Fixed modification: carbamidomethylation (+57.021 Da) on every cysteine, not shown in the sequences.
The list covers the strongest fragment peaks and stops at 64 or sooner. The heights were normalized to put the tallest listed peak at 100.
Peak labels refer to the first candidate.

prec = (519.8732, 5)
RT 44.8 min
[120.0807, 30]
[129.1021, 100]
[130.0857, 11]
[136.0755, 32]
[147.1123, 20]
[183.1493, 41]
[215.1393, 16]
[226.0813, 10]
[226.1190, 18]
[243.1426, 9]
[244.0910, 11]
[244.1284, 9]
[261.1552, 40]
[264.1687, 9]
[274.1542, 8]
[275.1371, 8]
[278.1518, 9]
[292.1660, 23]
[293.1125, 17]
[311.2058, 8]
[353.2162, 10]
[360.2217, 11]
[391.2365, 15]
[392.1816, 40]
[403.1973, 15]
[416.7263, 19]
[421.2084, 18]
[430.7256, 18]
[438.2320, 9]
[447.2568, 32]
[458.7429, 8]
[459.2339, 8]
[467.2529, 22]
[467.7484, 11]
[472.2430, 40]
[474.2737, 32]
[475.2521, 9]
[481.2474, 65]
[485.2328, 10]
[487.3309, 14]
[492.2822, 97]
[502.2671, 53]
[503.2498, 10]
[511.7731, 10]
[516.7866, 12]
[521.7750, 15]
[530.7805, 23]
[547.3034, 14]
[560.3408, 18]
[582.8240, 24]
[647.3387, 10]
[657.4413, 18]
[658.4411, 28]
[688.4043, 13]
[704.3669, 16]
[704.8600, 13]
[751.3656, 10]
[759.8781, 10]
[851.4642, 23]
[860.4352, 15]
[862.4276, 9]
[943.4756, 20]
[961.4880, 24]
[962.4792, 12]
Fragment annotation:
120.0807,Imm-F
129.1021,y1-H2O+
130.0857,y1-NH3+
136.0755,Imm-Y
147.1123,y1+
226.0813,int(NE-H2O)
243.1426,y2-H2O+
244.0910,int(NE)
244.1284,y2-NH3+
261.1552,y2+
264.1687,int(KY-CO)
292.1660,int(KY)
360.2217,y3+
430.7256,b8++
447.2568,y4+
472.2430,b9-H2O++
481.2474,b9++
521.7750,b10-H2O++
530.7805,b10++
547.3034,y9++
560.3408,y5+
582.8240,y10++
647.3387,y11++
688.4043,y6+
704.3669,y12++
759.8781,y13-NH3++
851.4642,y7+
860.4352,b8+
943.4756,b9-H2O+
961.4880,b9+
Call: VKAHYGGFTVQNEANKYQISVNK
Assignment confidence: confident
Chemical formula: C116H179N33O35
Calculated monoisotopic mass: 2594.3241 Da
Source protein: Fibrinogen beta chain (FGB, P02675)
Position in protein: 352-374
Organism: Homo sapiens
Neutral mass: 2594.330 Da
Residues whose order the peaks leave open: V1-F8, N15-K16

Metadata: The sample analysed here came from Homo sapiens. The protease used was trypsin. Fragment spectra were generated by HCD and measured on LTQ Orbitrap Elite.